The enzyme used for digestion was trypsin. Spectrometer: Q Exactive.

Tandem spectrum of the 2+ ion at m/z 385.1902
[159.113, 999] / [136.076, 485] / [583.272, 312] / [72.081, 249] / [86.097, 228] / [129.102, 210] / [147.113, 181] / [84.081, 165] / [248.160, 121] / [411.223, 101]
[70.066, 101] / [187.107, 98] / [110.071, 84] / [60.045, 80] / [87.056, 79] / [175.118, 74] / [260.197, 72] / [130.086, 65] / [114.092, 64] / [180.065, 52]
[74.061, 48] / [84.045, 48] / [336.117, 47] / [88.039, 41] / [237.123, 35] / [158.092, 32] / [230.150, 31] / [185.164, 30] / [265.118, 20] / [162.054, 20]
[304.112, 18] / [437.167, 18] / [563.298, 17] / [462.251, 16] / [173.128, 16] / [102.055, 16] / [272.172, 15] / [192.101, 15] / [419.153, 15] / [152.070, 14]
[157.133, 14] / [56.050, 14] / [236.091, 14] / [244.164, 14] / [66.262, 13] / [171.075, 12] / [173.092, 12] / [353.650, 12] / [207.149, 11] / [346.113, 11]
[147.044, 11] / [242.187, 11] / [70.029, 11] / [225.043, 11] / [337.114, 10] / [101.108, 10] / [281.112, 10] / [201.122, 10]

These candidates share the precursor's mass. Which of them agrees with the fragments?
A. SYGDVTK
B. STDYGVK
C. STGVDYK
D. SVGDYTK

Result: D, SVGDYTK. How many b and y ions match? 3 for A, 2 for B, 1 for C and 5 for D.

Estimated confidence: 90%
Annotation: 60.045 a1, 72.081 imm(V), 74.061 imm(T), 84.081 imm(K-NH3), 88.039 imm(D), 101.108 imm(K), 129.102 y1-H2O, 130.086 y1-NH3, 136.076 imm(Y), 147.113 y1, 159.113 a2, 187.107 b2, 230.150 y2-H2O, 237.123 internal YT-CO, 248.160 y2, 265.118 internal YT, 336.117 internal GDY, 411.223 y3, 437.167 internal GDYT, 583.272 y5